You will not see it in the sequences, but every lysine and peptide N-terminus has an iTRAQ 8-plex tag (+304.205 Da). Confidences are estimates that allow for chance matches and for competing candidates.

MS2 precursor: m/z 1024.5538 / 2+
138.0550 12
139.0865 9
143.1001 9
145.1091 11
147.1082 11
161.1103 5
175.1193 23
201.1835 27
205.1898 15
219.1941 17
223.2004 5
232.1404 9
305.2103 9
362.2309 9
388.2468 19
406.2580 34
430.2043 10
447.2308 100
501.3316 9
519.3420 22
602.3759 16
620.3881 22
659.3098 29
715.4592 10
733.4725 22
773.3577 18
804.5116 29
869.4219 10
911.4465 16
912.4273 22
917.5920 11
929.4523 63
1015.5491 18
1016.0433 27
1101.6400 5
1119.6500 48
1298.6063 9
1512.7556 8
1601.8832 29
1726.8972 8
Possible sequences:
#1 TITIALSDGGRPDNTGR | 99%
Precursor mass error: -1.7 ppm; Backbone bonds with an ion: 11 of 16; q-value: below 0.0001; Protein match: Alanine--tRNA ligase (AARS, A0A3Q1FTP4); Protein's organism: Acanthochromis polyacanthus; Observed mass: 2047.093 Da; Residues whose order the peaks leave open: S7-D8, G9-R11, P12-D13, N14-T15
Assignments: 447.23 -> y4; 929.45 -> y9; 1119.65 -> b8; 406.26 -> b1; 659.31 -> y6; 804.51 -> b5; 1601.88 -> b13; 1016.04 -> precursor-NH3^2; 175.12 -> y1; 519.34 -> b2; 620.39 -> b3; 912.43 -> y9-NH3; 733.47 -> b4; 1015.55 -> precursor-H2O^2; 911.45 -> y9-H2O; 602.38 -> b3-H2O; 917.59 -> b6; 715.46 -> b4-H2O; 430.20 -> y4-NH3; 501.33 -> b2-H2O; 305.21 -> intact tag; 232.14 -> y2; 1298.61 -> y13-NH3; 1512.76 -> y15-NH3; 1101.64 -> b8-H2O

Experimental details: The origin of the sample is Acanthochromis polyacanthus. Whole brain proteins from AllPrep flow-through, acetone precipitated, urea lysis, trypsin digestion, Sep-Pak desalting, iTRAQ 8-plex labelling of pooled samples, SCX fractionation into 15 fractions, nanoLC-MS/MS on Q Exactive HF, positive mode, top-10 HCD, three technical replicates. Experimental condition: material: whole brain; time: juvenile, 5 weeks old; extract: protein, tryptic peptides, SCX fractionated; mixed channels: control and elevated CO2 (short-term, long-term, inter-generational) for sensitive and tolerant parental phenotypes. Enzyme: trypsin. Recorded on Q Exactive HF.